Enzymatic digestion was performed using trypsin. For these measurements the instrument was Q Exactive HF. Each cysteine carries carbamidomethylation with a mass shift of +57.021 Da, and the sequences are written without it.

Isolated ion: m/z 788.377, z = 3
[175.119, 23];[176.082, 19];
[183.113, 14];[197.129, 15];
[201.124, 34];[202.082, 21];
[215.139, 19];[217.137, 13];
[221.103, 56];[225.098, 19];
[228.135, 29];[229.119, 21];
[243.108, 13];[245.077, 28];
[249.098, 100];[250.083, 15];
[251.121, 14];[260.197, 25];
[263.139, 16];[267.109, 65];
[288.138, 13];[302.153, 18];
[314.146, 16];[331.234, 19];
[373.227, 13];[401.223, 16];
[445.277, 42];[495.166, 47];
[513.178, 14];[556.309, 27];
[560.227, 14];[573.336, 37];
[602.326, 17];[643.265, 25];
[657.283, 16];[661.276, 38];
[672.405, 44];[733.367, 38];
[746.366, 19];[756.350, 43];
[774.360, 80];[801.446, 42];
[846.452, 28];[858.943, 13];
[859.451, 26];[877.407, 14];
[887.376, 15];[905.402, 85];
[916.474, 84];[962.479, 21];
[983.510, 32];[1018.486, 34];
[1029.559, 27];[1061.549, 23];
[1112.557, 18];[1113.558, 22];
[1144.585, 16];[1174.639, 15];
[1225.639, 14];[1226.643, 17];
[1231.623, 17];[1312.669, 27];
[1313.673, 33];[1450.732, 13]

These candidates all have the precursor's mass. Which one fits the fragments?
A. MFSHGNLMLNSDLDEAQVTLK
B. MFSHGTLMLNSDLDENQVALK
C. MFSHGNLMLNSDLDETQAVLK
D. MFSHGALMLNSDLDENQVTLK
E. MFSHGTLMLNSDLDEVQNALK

Answer: E, MFSHGTLMLNSDLDEVQNALK.

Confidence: probable, 90%
Peak labels: y(2) = 260.197 | y(3) = 331.234 | y(4) = 445.277 | y(5) = 573.336 | y(6) = 672.405 | y(7) = 801.446 | y(7)^2 = 401.223 | y(8) = 916.474 | y(9) = 1029.559 | y(10) = 1144.585 | y(11) = 1231.623 | b(5) = 560.227 | b(6) = 661.276 | b(7) = 774.360 | b(8) = 905.402 | b(9) = 1018.486 | y(5)-NH3 = 556.309 | b(6)-H2O = 643.265 | b(7)-H2O = 756.350 | a(2) = 251.121 | a(7) = 746.366 | a(8) = 877.407 | internal TL-H2O = 197.129 | internal DL-CO = 201.124 | internal NS = 202.082 | internal TL = 215.139 | internal SH = 225.098 | internal LN = 228.135 | internal DL = 229.119 | internal QN = 243.108 | internal DE = 245.077 | internal QNA = 314.146